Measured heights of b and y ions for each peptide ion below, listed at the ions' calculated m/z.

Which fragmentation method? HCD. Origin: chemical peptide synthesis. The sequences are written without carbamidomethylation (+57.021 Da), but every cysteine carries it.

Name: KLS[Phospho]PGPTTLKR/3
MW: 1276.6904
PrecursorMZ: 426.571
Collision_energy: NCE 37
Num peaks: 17
175.119 100 y1
208.653 6 y3 2+
242.186 49 b2
259.176 6 y4 2+
303.214 41 y2
309.700 3 y5 2+
358.227 23 y6 2+
386.737 11 y7 2+
409.185 12 b3
416.298 60 y3
435.264 10 y8 2+
517.346 88 y4
563.259 20 b5
618.393 81 y5
715.446 54 y6
772.468 46 y7
869.520 5 y8

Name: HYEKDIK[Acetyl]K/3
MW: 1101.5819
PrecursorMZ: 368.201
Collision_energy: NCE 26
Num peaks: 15
147.113 100 y1
215.655 3 y3 2+
273.168 4 y4 2+
301.130 47 b2
317.218 77 y2
337.151 34 b5 2+
337.216 3 y5 2+
430.172 16 b3
430.302 39 y3
478.745 40 b7 2+
483.269 50 y7 2+
545.329 60 y4
558.267 5 b4
673.424 13 y5
786.378 3 b6

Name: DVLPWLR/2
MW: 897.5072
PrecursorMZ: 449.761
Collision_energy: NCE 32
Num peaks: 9
175.119 12 y1
215.103 38 b2
286.171 32 y4 2+
288.203 5 y2
328.187 2 b3
342.713 2 y5 2+
474.282 11 y3
571.335 100 y4
684.419 31 y5

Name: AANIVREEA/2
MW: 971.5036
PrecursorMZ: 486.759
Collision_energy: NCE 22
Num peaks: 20
143.081 32 b2
219.098 2 y2
257.124 43 b3
313.193 2 b6 2+
348.140 2 y3
358.701 1 y6 2+
370.208 29 b4
377.714 2 b7 2+
415.722 31 y7 2+
442.235 26 b8 2+
451.241 9 y8 2+
469.277 5 b5
504.241 31 y4
603.310 100 y5
625.378 6 b6
716.394 25 y6
754.421 5 b7
830.437 38 y7
883.463 5 b8
901.474 3 y8

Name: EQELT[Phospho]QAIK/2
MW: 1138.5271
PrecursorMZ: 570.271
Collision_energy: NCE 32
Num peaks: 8
147.113 100 y1
258.108 27 b2
260.197 42 y2
331.234 47 y3
459.293 28 y4
640.307 18 y5
753.391 10 y6
882.433 18 y7

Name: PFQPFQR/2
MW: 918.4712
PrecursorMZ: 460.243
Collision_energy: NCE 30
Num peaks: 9
175.119 8 y1
245.128 31 b2
274.153 2 y4 2+
303.178 2 y2
373.187 19 b3
450.246 4 y3
547.299 100 y4
675.357 46 y5
822.426 39 y6

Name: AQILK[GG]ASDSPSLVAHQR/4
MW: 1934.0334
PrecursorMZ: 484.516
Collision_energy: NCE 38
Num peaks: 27
175.119 16 y1
200.103 79 b2
220.622 8 y3 2+
256.140 6 y4 2+
303.178 24 y2
305.675 7 y5 2+
313.187 16 b3
362.217 5 y6 2+
405.733 9 y7 2+
426.271 2 b4
440.236 40 y3
454.259 37 y8 2+
497.775 16 y9 2+
511.274 100 y4
555.289 4 y10 2+
598.805 5 y11 2+
610.342 76 y5
634.323 6 y12 2+
668.409 2 b5
723.426 29 y6
755.392 2 y13 2+
810.458 41 y7
907.511 35 y8
994.543 8 y9
1109.570 4 y10
1196.602 5 y11
1267.639 4 y12

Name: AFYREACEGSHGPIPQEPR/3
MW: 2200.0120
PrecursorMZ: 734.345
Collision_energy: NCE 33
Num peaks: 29
175.119 10 y1
219.113 4 b2
272.172 80 y2
313.666 7 y5 2+
515.775 19 y9 2+
529.273 2 y4
538.277 2 b4
559.291 6 y10 2+
587.802 6 y11 2+
626.326 78 y5
654.775 23 b11 2+
667.320 2 b5
683.286 39 b12 2+
731.812 6 b13 2+
738.357 4 b6
739.410 6 y6
767.857 5 y14 2+
788.354 26 b14 2+
836.462 80 y7
893.484 100 y8
898.388 5 b7
900.910 4 b16 2+
965.431 16 b17 2+
1027.430 14 b8
1030.543 5 y9
1084.452 17 b9
1171.484 45 b10
1308.543 8 b11
1365.564 5 b12